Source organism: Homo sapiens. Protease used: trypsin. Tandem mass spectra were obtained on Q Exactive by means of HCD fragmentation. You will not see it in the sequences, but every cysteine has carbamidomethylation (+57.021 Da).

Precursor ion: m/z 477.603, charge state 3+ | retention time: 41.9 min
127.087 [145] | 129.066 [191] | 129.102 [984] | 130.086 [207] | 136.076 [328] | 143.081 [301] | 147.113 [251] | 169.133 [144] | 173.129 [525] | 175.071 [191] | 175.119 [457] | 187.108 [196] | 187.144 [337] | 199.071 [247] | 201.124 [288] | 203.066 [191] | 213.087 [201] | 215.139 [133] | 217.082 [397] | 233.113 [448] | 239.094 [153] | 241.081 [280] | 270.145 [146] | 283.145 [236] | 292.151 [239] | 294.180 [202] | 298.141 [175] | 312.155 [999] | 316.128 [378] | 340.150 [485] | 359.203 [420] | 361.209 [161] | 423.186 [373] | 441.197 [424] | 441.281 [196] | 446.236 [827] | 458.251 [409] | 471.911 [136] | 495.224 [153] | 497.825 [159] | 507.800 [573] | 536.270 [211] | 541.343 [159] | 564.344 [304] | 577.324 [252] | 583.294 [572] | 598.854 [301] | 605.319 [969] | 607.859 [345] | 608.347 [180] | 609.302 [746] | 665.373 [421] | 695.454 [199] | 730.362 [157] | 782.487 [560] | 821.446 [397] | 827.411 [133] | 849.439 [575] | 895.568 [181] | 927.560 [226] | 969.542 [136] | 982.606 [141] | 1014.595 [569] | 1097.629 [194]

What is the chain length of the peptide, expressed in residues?
Its length is 13 residues.

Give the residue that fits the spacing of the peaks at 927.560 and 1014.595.
Gap 87.035: serine (S), residue mass 87.032.

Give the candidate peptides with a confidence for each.
TDSLSSLRPIKVD
Chance of being right: 0.99

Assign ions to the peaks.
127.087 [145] ? | 129.066 [191] ? | 129.102 [984] ? | 130.086 [207] ? | 136.076 [328] ? | 143.081 [301] ? | 147.113 [251] ? | 169.133 [144] ? | 173.129 [525] ? | 175.071 [191] ? | 175.119 [457] ? | 187.108 [196] ? | 187.144 [337] ? | 199.071 [247] b2-18 | 201.124 [288] ? | 203.066 [191] ? | 213.087 [201] ? | 215.139 [133] ? | 217.082 [397] b2 | 233.113 [448] y2 | 239.094 [153] ? | 241.081 [280] ? | 270.145 [146] ? | 283.145 [236] ? | 292.151 [239] ? | 294.180 [202] ? | 298.141 [175] ? | 312.155 [999] ? | 316.128 [378] ? | 340.150 [485] ? | 359.203 [420] ? | 361.209 [161] y3 | 423.186 [373] ? | 441.197 [424] ? | 441.281 [196] ? | 446.236 [827] ? | 458.251 [409] ? | 471.911 [136] ? | 495.224 [153] ? | 497.825 [159] ? | 507.800 [573] y9^2 | 536.270 [211] ? | 541.343 [159] ? | 564.344 [304] y10^2 | 577.324 [252] ? | 583.294 [572] ? | 598.854 [301] y11-18^2 | 605.319 [969] ? | 607.859 [345] y11^2 | 608.347 [180] ? | 609.302 [746] ? | 665.373 [421] y12^2 | 695.454 [199] ? | 730.362 [157] ? | 782.487 [560] ? | 821.446 [397] ? | 827.411 [133] ? | 849.439 [575] ? | 895.568 [181] ? | 927.560 [226] y8 | 969.542 [136] ? | 982.606 [141] ? | 1014.595 [569] y9 | 1097.629 [194] ?